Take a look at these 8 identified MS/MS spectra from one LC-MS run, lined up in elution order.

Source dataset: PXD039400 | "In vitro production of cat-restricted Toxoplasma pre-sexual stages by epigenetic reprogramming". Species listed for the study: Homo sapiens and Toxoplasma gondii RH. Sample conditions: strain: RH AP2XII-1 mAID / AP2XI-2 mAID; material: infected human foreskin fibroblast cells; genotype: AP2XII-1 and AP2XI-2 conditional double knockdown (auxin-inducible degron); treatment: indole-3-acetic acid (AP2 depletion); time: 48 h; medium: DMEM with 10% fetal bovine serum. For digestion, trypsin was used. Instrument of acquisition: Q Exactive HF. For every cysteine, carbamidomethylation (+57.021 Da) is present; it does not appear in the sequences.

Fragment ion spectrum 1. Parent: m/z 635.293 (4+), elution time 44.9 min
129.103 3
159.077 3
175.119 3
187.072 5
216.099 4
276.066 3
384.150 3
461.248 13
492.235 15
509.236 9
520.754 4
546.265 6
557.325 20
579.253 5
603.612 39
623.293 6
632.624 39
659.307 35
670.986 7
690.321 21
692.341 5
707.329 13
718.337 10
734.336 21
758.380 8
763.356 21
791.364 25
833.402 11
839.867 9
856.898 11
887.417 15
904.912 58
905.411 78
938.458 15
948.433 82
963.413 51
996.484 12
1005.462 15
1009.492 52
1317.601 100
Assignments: 159.08 -> a2, 175.12 -> y1, 187.07 -> b2, 216.10 -> internal SQ, 384.15 -> b5-H2O, 461.25 -> y5, 509.24 -> y16 3+, 546.27 -> y12 2+, 603.61 -> y19 3+, 632.62 -> y20 3+, 659.31 -> y14 2+, 690.32 -> y8, 763.36 -> y16 2+, 791.36 -> y9, 904.91 -> y19 2+, 905.41 -> y19 2+ isotope, 948.43 -> y20 2+, 963.41 -> y11, 1317.60 -> y14
Interpretation: ADAGSQLSPGEHAPEKGDTGGDSAAGR, 90%
Modified residues: none
Calculated monoisotopic mass: 2537.1378 Da
Explained intensity: 70%
Residues whose order the peaks leave open: A1-D2, A3-L7, P9-E11, H12-A13, P14-E15, G17-D18, G20-D22, S23-G26

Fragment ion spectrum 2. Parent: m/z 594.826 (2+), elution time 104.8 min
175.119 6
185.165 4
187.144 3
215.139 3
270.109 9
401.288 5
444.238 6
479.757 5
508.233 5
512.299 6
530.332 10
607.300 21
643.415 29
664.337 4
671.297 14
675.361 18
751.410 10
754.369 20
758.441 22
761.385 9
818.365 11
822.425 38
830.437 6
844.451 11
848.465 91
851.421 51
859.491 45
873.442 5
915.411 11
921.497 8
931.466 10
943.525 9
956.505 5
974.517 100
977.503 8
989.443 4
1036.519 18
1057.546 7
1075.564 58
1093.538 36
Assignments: 175.12 -> y1, 187.14 -> a2, 215.14 -> b2, 401.29 -> y3, 530.33 -> y4, 643.42 -> y5, 758.44 -> y6, 859.49 -> y7, 956.51 -> y8-H2O, 974.52 -> y8, 1057.55 -> y9-H2O, 1075.56 -> y9
Interpretation: LTDTDLEIIR, 90%
Modified residues: none
Calculated monoisotopic mass: 1187.6398 Da
Explained intensity: 40%
Residues whose order the peaks leave open: none

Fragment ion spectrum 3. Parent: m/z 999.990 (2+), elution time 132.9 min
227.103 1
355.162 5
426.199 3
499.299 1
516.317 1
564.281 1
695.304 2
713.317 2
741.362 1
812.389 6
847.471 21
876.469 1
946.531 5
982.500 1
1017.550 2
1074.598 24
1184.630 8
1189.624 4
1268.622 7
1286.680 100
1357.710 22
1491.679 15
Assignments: 227.10 -> internal EP, 355.16 -> internal PEQ, 426.20 -> internal PEQA, 516.32 -> y4, 695.30 -> b7-H2O, 713.32 -> b7, 847.47 -> y7, 946.53 -> y8, 1074.60 -> y10, 1189.62 -> y11, 1286.68 -> y12, 1357.71 -> y13
Interpretation: SAEPEQAPDGAVPAYLLDR, 90%
Modified residues: none
Calculated monoisotopic mass: 1997.9694 Da
Explained intensity: 81%
Residues whose order the peaks leave open: S1-Q6, G10-A11, P13-Y15, L16-R19

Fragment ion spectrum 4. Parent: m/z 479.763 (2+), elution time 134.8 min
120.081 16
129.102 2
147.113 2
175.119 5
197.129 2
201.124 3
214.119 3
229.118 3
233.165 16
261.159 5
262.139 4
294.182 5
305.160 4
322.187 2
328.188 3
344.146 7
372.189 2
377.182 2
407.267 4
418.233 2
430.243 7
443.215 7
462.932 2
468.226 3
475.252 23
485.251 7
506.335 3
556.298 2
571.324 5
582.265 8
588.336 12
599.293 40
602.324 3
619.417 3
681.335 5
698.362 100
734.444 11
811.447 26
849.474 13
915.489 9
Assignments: 120.08 -> imm F, 175.12 -> y1, 214.12 -> internal VN, 233.17 -> a2, 261.16 -> b2, 305.16 -> y2-NH3, 322.19 -> y2, 377.18 -> internal VNY, 468.23 -> y3-NH3, 485.25 -> y3, 582.27 -> y4-NH3, 599.29 -> y4, 681.34 -> y5-NH3, 698.36 -> y5, 811.45 -> y6
Interpretation: FLVNYFR, 99%
Modified residues: none
Calculated monoisotopic mass: 957.5072 Da
Explained intensity: 63%
Residues whose order the peaks leave open: none

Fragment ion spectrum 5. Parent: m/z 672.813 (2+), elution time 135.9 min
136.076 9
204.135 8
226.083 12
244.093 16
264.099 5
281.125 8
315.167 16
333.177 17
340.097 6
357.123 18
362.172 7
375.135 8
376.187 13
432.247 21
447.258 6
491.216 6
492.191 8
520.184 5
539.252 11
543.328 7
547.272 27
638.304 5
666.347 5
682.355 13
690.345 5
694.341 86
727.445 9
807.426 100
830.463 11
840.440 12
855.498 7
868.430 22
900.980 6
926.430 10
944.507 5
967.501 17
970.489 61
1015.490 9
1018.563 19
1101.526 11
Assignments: 136.08 -> imm Y, 204.14 -> y2, 226.08 -> b2-H2O, 244.09 -> b2, 315.17 -> y3-H2O, 333.18 -> y3, 357.12 -> b3-H2O, 362.17 -> internal FDV, 375.14 -> b3, 376.19 -> internal LFD, 432.25 -> y4, 491.22 -> internal FDVE, 520.18 -> b4-H2O, 539.25 -> internal YLFD, 547.27 -> y5, 694.34 -> y6, 807.43 -> y7, 970.49 -> y8, 1101.53 -> y9
Interpretation: ENMYLFDVEGK, 99%
Modified residues: none
Calculated monoisotopic mass: 1343.6068 Da
Explained intensity: 70%
Residues whose order the peaks leave open: E1-N2, G10-K11

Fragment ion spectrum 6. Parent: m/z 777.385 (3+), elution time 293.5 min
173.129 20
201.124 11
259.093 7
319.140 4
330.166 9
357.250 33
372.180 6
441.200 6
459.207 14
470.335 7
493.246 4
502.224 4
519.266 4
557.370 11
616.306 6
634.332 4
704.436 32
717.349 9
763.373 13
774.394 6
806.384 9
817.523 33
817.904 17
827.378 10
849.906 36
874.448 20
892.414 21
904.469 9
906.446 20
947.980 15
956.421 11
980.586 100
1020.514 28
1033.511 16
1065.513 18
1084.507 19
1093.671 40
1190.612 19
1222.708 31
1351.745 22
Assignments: 173.13 -> a2, 201.12 -> b2, 319.14 -> internal GNF, 502.22 -> b5-NH3, 519.27 -> b5, 616.31 -> y6-CH4SO, 763.37 -> y7-CH4SO, 774.39 -> y14-CH4SO 2+, 806.38 -> y14 2+, 817.90 -> y15-CH4SO 2+, 827.38 -> y7, 849.91 -> y15 2+, 874.45 -> y16-CH4SO 2+, 892.41 -> y8-CH4SO, 906.45 -> y16 2+, 956.42 -> y8, 1020.51 -> y9-CH4SO, 1033.51 -> y19-CH4SO 2+, 1065.51 -> y19 2+, 1084.51 -> y9, 1190.61 -> y11-CH4SO
Interpretation: SLGNFISIEDGIKEFTADAM[+15.9949]R, 90%
Modified residues: oxidation on M20
Calculated monoisotopic mass: 2329.1260 Da
Explained intensity: 44%
Residues whose order the peaks leave open: S1-L2, G3-F5, I8-I12, F15-R21
Probably mixed in: SLEEIYLFSLPIK, 2+, precursor 776.44. Ions: 330.17 -> b3, 357.25 -> y3, 459.21 -> b4, 470.34 -> y4, 557.37 -> y5, 704.44 -> y6, 817.52 -> y7, 980.59 -> y8, 1093.67 -> y9, 1222.71 -> y10, 1351.75 -> y11

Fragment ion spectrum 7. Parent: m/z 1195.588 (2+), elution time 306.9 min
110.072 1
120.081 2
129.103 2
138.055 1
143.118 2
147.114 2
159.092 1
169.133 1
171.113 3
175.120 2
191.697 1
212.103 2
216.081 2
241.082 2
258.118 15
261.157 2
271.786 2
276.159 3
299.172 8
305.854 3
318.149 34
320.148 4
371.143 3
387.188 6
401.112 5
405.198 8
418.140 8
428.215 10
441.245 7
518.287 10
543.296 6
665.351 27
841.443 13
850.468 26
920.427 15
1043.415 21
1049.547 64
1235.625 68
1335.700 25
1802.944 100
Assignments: 120.08 -> imm F, 129.10 -> y1-H2O, 143.12 -> a2, 147.11 -> y1, 159.09 -> imm W, 171.11 -> b2, 212.10 -> internal PN, 276.16 -> y2, 299.17 -> b3, 387.19 -> y3-H2O, 405.20 -> y3, 418.14 -> internal QEC, 428.22 -> b4, 518.29 -> y4, 665.35 -> y5, 1049.55 -> y9, 1235.63 -> y10, 1802.94 -> y16
Interpretation: AVQECPNSGLVWAEAIFLEEK, 99%
Modified residues: only the fixed ones
Calculated monoisotopic mass: 2389.1624 Da
Explained intensity: 63%
Residues whose order the peaks leave open: A1-V2, P6-V11, A13-I16

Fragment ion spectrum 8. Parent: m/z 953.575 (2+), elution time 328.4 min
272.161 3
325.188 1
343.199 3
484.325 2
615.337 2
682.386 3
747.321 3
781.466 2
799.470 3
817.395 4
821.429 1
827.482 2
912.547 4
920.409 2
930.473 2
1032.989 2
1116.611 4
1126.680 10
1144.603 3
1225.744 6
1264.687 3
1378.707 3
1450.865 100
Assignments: 272.16 -> b3, 325.19 -> b4-H2O, 343.20 -> b4, 484.33 -> y4, 781.47 -> y7-H2O, 799.47 -> y7, 912.55 -> y8, 1126.68 -> y10, 1225.74 -> y11, 1450.87 -> y13
Interpretation: SALAIPQVTLISLDVLPR, 90%
Modified residues: none
Calculated monoisotopic mass: 1905.1299 Da
Explained intensity: 80%
Residues whose order the peaks leave open: S1-L3, P6-Q7, T9-L10, S12-D14, V15-R18